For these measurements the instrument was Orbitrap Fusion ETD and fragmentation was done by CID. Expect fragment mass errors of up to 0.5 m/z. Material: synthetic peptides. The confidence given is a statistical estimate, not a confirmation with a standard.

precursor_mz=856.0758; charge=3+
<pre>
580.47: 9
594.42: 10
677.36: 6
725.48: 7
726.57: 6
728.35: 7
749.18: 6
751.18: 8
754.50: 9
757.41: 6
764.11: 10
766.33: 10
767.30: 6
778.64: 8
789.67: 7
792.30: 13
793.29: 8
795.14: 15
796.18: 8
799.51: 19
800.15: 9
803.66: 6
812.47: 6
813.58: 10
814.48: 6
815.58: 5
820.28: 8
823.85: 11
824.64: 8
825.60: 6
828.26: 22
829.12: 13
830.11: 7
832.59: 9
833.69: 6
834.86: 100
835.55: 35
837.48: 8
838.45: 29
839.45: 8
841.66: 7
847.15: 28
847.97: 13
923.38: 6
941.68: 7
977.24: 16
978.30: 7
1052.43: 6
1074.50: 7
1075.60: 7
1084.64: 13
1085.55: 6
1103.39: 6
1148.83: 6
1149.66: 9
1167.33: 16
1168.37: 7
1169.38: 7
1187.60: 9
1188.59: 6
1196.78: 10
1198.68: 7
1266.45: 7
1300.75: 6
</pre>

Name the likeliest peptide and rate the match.
  AVVESQAFKNILVDEMDM[Oxidation]M[Oxidation]HAR (0.95)

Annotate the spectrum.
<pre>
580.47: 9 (unassigned)
594.42: 10 (b11²⁺)
677.36: 6 (y5)
725.48: 7 (unassigned)
726.57: 6 (unassigned)
728.35: 7 (unassigned)
749.18: 6 (unassigned)
751.18: 8 (unassigned)
754.50: 9 (unassigned)
757.41: 6 (unassigned)
764.11: 10 (unassigned)
766.33: 10 (y19³⁺)
767.30: 6 (unassigned)
778.64: 8 (unassigned)
789.67: 7 (unassigned)
792.30: 13 (y6)
793.29: 8 (y6 isotope)
795.14: 15 (unassigned)
796.18: 8 (unassigned)
799.51: 19 (y20³⁺)
800.15: 9 (unassigned)
803.66: 6 (unassigned)
812.47: 6 (unassigned)
813.58: 10 (b15-H2O²⁺)
814.48: 6 (unassigned)
815.58: 5 (unassigned)
820.28: 8 (unassigned)
823.85: 11 (unassigned)
824.64: 8 (unassigned)
825.60: 6 (unassigned)
828.26: 22 (unassigned)
829.12: 13 (unassigned)
830.11: 7 (unassigned)
832.59: 9 (b8 or y21³⁺)
833.69: 6 (unassigned)
834.86: 100 (unassigned)
835.55: 35 (unassigned)
837.48: 8 (unassigned)
838.45: 29 (unassigned)
839.45: 8 (unassigned)
841.66: 7 (unassigned)
847.15: 28 (unassigned)
847.97: 13 (unassigned)
923.38: 6 (y7)
941.68: 7 (unassigned)
977.24: 16 (y16²⁺)
978.30: 7 (unassigned)
1052.43: 6 (y8)
1074.50: 7 (b10)
1075.60: 7 (unassigned)
1084.64: 13 (y18²⁺)
1085.55: 6 (unassigned)
1103.39: 6 (unassigned)
1148.83: 6 (unassigned)
1149.66: 9 (unassigned)
1167.33: 16 (y9)
1168.37: 7 (y9 isotope)
1169.38: 7 (unassigned)
1187.60: 9 (b11)
1188.59: 6 (b11 isotope)
1196.78: 10 (b21²⁺)
1198.68: 7 (y20²⁺)
1266.45: 7 (y10)
1300.75: 6 (b12)
</pre>

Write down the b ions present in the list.
b10, b11, b12 and b21.

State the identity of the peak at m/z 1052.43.
Ion: y8. m/z: 1052.43. Corresponds to the last 8 residues (EMDMMHAR), charge 1+.

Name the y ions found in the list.
y5, y6, y7, y8, y9, y10, y16, y18, y19 and y20.